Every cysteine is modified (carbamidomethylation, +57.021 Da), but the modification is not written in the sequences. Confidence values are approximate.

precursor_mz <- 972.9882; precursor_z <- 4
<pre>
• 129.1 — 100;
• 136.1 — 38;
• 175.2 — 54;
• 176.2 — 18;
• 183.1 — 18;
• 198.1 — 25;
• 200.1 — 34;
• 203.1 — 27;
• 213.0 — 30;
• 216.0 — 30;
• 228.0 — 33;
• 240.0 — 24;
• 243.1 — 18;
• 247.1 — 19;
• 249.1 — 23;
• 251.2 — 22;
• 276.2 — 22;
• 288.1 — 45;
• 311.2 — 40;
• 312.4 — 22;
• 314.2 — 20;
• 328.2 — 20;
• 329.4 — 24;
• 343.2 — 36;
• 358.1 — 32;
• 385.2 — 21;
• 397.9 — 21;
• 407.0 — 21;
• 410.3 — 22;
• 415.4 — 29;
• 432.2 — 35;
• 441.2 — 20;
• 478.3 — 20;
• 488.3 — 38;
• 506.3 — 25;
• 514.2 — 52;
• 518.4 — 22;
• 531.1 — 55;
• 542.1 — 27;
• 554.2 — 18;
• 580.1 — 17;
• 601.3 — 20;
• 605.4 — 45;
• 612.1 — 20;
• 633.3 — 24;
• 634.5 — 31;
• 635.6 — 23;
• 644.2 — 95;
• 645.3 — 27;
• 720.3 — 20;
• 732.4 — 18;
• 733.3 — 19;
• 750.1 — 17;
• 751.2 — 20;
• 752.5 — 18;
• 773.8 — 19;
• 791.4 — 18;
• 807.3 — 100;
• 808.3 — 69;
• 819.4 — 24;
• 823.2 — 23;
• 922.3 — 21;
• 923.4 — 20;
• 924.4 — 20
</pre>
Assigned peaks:
- 175.2: y1+
- 288.1: y2+
- 531.1: y4+
- 644.2: y5+
- 807.3: y6+
- 922.3: y7+
- 203.1: b3++
- 633.3: b5+
- 732.4: b6+
- 136.1: immonium Y
- 645.3: y5+ isotope
Likeliest peptide: KYLEVVLNTLQQASQAQVDKSDYDMVDYLNELR
Chance of being right: 90%
Chemical formula: C170H270N44O58S; Calculated monoisotopic mass: 3887.9251 Da; Precursor error: -0.4 ppm; Measured neutral mass: 3887.924 Da; Order taken from the database: K1-L3, E4-V5, L7-V26, N30-E31

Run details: Spectral libraries for DIA and PRM assays of viral proteins were also generated. enzyme=trypsin. The instrument used was Orbitrap Fusion Lumos. Fragment tolerance: 0.5 m/z.